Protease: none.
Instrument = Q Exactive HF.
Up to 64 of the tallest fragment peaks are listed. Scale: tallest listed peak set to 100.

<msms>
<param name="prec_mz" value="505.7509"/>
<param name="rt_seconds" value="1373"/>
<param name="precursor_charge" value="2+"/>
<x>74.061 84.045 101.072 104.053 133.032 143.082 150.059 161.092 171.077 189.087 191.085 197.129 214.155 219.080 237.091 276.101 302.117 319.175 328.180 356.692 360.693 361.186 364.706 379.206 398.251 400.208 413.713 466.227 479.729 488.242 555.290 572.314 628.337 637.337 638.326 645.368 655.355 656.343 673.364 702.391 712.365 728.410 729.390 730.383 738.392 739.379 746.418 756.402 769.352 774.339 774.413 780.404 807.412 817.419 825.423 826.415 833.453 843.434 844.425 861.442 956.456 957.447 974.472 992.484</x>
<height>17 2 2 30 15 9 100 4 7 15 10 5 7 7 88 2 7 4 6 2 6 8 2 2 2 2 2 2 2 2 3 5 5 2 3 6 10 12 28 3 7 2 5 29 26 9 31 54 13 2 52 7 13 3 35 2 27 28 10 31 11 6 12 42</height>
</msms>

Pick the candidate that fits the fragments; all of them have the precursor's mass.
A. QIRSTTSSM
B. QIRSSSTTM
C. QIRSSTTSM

C, peptide QIRSSTTSM. For the b and y ions, the match counts are 6 for A, 5 for B and 8 for C.

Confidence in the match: 95%
Alternatives: STQRVTTSM, probability 5%
Annotation, assuming the first: y1 = 150.059 | y2 = 237.091 | y7 = 769.352 | b3 = 398.251 | b5 = 572.314 | b6 = 673.364 | b7 = 774.413 | b8 = 861.442 | y2-H2O = 219.080 | b5-NH3 = 555.290 | b6-H2O = 655.355 | b6-NH3 = 656.343 | b6-H2O^2 = 328.180 | b7-H2O = 756.402 | b8-H2O = 843.434 | a1 = 101.072 | a2 = 214.155 | a6 = 645.368 | a7 = 746.418 | a8 = 833.453 | int(ST-CO) = 161.092 | int(ST-H2O) = 171.077 | int(ST) = 189.087 | immonium T = 74.061 | immonium Q-NH3 = 84.045 | immonium M = 104.053